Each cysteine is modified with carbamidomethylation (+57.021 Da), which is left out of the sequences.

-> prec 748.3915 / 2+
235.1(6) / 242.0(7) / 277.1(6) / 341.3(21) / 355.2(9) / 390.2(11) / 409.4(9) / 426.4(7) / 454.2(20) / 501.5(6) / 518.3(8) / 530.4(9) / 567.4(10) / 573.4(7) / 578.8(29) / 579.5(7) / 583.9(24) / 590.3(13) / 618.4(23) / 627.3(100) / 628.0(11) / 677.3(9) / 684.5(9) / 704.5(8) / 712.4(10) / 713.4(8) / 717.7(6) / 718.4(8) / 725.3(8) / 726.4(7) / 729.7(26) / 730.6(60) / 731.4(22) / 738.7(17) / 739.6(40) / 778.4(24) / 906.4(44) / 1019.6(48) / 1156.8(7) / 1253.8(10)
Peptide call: GANPHLQTFTFTR(+6)
Confidence in the match: 0.99
Modifications: a heavy SILAC label on R13
Explained intensity: 54%
Bond coverage: 8 of 12
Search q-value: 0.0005
Order not shown by the fragments: G1-A2, T10-R13
Marked peaks:
y8-H2O++ 501.5
y4 530.4
b6-NH3 573.4
y9++ 578.8
b6 590.3
y10-H2O++ 618.4
y10++ 627.3
y5 677.3
y11++ 684.5
b7 718.4
parent-H2O++ 739.6
y6 778.4
y7 906.4
y8 1019.6
y9 1156.8
y10 1253.8

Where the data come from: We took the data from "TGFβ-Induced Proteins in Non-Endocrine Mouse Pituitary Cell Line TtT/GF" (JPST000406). Taxon: Mus musculus. The peptides come from proteins digested with trypsin. What were the spectra measured on? LTQ Orbitrap. The fragment scans are low resolution (about ±0.5 m/z).